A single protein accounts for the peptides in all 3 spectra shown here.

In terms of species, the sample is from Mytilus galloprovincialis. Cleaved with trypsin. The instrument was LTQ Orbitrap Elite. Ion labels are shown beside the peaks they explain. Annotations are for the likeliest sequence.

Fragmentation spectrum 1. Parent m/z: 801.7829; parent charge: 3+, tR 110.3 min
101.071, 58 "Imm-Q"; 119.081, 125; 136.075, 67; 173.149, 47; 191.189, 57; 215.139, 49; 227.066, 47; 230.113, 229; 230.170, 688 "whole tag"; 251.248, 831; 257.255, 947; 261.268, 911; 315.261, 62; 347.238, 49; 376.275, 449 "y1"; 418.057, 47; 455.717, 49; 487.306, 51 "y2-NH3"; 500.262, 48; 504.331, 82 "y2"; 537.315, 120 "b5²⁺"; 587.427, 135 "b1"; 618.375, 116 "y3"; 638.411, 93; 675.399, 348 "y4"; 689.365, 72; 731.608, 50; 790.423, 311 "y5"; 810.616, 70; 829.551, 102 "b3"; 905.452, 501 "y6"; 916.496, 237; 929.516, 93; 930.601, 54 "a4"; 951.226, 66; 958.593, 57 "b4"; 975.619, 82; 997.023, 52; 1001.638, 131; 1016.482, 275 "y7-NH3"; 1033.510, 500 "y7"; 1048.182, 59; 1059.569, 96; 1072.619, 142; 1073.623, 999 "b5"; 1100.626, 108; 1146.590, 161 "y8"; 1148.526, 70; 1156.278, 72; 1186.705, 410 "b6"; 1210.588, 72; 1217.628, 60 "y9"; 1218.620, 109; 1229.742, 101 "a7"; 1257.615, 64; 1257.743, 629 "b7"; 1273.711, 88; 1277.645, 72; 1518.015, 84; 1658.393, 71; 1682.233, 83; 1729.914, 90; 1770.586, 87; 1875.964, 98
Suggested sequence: (tmt)-K(tmt)LEEDLAIQDDGNQK(tmt) - almost certain, 99%

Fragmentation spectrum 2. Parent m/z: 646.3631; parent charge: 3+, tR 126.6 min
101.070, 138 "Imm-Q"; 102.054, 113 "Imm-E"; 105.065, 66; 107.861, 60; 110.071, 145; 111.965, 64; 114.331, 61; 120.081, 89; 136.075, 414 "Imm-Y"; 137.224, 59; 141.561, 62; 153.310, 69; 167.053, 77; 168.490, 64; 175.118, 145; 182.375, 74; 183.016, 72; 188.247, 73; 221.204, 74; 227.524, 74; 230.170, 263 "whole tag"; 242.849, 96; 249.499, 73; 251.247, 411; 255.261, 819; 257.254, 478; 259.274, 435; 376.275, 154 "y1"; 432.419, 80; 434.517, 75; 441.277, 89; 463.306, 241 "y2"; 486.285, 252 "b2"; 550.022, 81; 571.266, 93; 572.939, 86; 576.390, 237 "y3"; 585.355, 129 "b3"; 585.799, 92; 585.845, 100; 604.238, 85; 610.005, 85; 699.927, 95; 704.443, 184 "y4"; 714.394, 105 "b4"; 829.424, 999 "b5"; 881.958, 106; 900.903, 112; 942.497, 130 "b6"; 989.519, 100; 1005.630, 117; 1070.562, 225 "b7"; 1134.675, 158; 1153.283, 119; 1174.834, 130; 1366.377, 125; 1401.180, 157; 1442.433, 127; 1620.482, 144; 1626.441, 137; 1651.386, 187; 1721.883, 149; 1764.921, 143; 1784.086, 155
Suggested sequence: (tmt)-QQVEDLQYQLSK(tmt) - almost certain, 99%

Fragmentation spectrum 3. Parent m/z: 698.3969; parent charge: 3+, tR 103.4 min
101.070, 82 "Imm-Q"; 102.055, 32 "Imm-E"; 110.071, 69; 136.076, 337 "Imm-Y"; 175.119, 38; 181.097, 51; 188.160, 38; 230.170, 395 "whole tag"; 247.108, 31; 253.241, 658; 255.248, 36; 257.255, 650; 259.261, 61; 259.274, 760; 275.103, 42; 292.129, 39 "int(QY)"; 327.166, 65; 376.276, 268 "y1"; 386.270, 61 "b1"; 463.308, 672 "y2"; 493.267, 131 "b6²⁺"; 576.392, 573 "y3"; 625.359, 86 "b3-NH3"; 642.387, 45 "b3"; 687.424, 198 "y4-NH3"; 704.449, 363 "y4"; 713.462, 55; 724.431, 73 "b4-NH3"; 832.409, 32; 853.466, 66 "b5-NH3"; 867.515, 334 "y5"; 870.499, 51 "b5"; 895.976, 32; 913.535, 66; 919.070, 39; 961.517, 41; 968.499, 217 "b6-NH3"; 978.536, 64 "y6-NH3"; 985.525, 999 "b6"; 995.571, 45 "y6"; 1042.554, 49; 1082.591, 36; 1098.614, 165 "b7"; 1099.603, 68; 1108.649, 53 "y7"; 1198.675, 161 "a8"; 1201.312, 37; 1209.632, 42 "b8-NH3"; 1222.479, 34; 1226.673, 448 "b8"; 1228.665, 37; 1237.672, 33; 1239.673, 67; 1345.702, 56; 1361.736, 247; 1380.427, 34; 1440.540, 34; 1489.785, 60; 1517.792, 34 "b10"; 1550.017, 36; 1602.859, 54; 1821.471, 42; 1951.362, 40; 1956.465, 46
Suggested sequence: (tmt)-RQQVEDLQYQLSK(tmt) - almost certain, 99%

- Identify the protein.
  Myosin heavy chain (MGAL_10B062845, A0A8B6EPW8).

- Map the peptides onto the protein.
  KLEEDLAIQDDGNQK (507-521), RQQVEDLQYQLSK (600-612), QQVEDLQYQLSK (601-612).

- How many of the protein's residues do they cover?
  2% coverage, from 28 of 1489 residues.